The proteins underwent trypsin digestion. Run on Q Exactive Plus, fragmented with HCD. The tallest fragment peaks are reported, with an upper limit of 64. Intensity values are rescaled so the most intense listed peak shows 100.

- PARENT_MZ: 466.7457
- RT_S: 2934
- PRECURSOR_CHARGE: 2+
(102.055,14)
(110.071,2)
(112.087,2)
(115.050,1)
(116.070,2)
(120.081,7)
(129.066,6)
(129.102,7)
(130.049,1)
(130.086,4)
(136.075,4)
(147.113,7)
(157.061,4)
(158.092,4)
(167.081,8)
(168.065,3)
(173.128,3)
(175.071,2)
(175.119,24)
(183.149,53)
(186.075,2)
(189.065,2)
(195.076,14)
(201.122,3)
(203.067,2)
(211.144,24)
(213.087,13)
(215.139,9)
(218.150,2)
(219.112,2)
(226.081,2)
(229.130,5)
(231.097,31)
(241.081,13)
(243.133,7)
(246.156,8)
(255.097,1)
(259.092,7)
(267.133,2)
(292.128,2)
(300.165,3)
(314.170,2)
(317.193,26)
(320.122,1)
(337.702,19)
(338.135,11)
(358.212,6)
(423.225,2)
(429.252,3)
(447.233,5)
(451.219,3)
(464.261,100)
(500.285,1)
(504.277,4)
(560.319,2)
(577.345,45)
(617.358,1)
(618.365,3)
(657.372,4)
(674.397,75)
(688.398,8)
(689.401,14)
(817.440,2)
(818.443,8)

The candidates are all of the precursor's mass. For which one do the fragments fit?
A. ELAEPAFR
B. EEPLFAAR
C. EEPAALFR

It's B: EEPLFAAR. b and y ions that find a matching peak: 3 for A, 8 for B and 5 for C.

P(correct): 99%
Peak assignments: y4 464.261 | y6 674.397 | internal-PL-CO 183.149 | y5 577.345 | a2 231.097 | y3 317.193 | y1 175.119 | internal-PL 211.144 | y6++ 337.702 | a1 102.055 | b2-H2O 241.081 | b3-H2O 338.135 | y2 246.156 | immonium F 120.081 | b2 259.092 | internal-PLF 358.212 | y4-NH3 447.233 | y2-NH3 229.130 | y1-NH3 158.092 | y6-NH3 657.372 | y3-NH3 300.165 | internal-PLFA 429.252 | b4-H2O 451.219 | internal-FA 219.112 | immonium R-NH3 112.087 | y5-NH3 560.319 | internal-PLFAA 500.285